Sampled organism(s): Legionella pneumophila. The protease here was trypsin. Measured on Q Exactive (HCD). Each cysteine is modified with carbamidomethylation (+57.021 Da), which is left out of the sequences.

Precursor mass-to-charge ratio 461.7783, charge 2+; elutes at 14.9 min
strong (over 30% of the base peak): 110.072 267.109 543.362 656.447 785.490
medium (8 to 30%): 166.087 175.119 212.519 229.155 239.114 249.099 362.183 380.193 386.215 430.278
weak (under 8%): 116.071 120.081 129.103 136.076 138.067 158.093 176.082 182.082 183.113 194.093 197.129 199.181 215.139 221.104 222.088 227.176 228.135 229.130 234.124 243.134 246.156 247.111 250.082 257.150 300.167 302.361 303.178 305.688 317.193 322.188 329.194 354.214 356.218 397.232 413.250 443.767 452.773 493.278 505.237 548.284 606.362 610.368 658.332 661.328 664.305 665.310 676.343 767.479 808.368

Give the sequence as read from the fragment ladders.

Charge 2+ and m/z 461.7783 put the neutral mass of the precursor at 921.542 Da.

The y ions, taken from the C-terminus, build up from water plus a proton (19.018):
y1 175.119: +156.101 = R
y2 246.156: +71.037 = A
y3 317.193: +71.037 = A
y4 430.278: +113.085 = L/I
y5 543.362: +113.084 = L/I
y6 656.447: +113.085 = L/I
y7 785.490: +129.043 = E
Between the last y ion and the whole peptide (MH+): 137.06 = H

b series, read from the N-terminus, starting from a proton (1.007):
b2 267.109: +266.102 = maybe E + H; order not shown
b3 380.193: +113.084 = L/I
b4 493.278: +113.085 = L/I
b5 606.362: +113.084 = L/I
Subtracting water and the last b ion from MH+: 298.18 = an unread stretch

Spectrum assigned to HEIIIAAR (calc. 921.540 Da). Telling L from I takes more than these masses.

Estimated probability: 0.99
Identified fragments: 110.07 [imm H]; 656.45 [y6]; 785.49 [y7]; 267.11 [b2]; 543.36 [y5]; 239.11 [a2]; 175.12 [y1]; 249.10 [b2-H2O]; 362.18 [b3-H2O]; 430.28 [y4]; 380.19 [b3]; 300.17 [y3-NH3]; 317.19 [y3]; 493.28 [b4]; 229.13 [y2-NH3]; 199.18 [int(II-CO)]; 158.09 [y1-NH3]; 227.18 [int(II)]; 767.48 [y7-H2O]; 356.22 [int(EII)]; 413.25 [y4-NH3]; 215.14 [int(EI-CO)]; 246.16 [y2]; 243.13 [int(EI)]; 606.36 [b5]; 452.77 [precursor-H2O++]